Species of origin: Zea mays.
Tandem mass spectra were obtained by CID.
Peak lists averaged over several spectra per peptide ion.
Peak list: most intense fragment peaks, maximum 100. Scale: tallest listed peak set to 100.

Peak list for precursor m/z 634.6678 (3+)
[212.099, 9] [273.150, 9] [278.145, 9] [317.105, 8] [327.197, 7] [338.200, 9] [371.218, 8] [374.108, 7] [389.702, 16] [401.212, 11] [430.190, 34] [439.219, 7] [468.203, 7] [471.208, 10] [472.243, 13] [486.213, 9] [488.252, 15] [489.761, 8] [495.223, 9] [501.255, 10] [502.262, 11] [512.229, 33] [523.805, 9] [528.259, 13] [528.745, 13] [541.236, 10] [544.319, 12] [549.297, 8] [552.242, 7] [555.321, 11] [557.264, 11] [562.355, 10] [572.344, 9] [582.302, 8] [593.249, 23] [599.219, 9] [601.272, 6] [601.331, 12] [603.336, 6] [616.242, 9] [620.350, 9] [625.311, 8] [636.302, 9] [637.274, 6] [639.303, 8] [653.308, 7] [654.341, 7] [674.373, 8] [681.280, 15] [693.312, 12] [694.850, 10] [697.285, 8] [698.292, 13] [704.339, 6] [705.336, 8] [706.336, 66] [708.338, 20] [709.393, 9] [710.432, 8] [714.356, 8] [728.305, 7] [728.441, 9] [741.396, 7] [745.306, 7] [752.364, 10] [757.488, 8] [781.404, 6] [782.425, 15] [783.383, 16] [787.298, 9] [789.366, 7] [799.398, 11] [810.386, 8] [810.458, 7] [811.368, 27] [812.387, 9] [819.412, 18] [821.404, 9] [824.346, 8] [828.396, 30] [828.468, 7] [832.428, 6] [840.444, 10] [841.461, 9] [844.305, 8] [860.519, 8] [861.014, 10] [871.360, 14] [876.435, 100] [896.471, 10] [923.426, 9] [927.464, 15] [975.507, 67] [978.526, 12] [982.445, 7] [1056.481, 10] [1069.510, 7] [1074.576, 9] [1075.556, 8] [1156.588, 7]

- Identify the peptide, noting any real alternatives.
  GELVSDNLVVGIIDEAMK
ID confidence: 0.99

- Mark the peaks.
  278.145 (y2), 317.105 (int(SDN)), 327.197 (int(NLV)), 401.212 (y7-H2O(2+)), 430.190 (int(SDNL)), 488.252 (y9(2+)), 593.249 (y5), 601.272 (b6), 698.292 (b7-NH3), 706.336 (y6), 752.364 (y14(2+)), 810.386 (b8-H2O), 811.368 (b8-NH3), 819.412 (y7), 828.396 (b8), 876.435 (y8), 927.464 (b9), 975.507 (y9), 1074.576 (y10)